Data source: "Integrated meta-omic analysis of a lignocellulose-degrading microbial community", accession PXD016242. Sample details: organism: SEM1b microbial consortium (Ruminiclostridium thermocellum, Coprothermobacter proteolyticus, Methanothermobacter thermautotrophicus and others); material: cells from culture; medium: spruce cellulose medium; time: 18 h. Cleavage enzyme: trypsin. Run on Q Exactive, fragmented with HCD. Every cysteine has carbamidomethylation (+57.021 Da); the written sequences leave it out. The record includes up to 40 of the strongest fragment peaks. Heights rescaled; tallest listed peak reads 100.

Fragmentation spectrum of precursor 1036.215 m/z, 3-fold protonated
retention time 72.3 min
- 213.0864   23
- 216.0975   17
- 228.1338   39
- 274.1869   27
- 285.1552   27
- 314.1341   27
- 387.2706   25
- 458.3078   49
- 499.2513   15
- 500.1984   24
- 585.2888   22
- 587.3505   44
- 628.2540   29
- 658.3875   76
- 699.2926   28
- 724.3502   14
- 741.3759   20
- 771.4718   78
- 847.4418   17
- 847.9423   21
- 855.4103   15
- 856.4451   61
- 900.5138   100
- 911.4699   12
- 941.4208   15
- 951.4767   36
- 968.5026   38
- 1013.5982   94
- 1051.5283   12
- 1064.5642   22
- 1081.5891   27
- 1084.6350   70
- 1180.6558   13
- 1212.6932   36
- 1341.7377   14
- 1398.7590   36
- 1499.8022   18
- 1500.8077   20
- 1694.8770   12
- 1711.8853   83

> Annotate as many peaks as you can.
ion	m/z
internal PD	213.0864
internal SQ	216.0975
b2	228.1338
y2	274.1869
b3	285.1552
internal PDT	314.1341
y3	387.2706
y4	458.3078
b5	499.2513
internal PDTGE	500.1984
y5	587.3505
internal PDTGEQ	628.2540
y6	658.3875
b7-NH3	724.3502
b7	741.3759
y7	771.4718
y16-H2O^2+	847.4418
y16-H2O^2+ 13C	847.9423
y16^2+	856.4451
y8	900.5138
y17-H2O^2+	911.4699
b9-NH3	951.4767
b9	968.5026
y9	1013.5982
b10-NH3	1064.5642
b10	1081.5891
y10	1084.6350
b11	1180.6558
y11	1212.6932
y12	1341.7377
y13	1398.7590
y14	1499.8022
y14 13C	1500.8077
y16	1711.8853

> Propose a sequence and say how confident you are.
1. NLGVDIENLIVSQPDTGEQALEIAEALVR, probability 99%

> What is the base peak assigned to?
That's y8 at m/z 900.5138, in other words the last 8 residues (EIAEALVR), charge 1+.

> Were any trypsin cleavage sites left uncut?
None present.

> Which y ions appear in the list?
y2, y3, y4, y5, y6, y7, y8, y9, y10, y11, y12, y13, y14 and y16.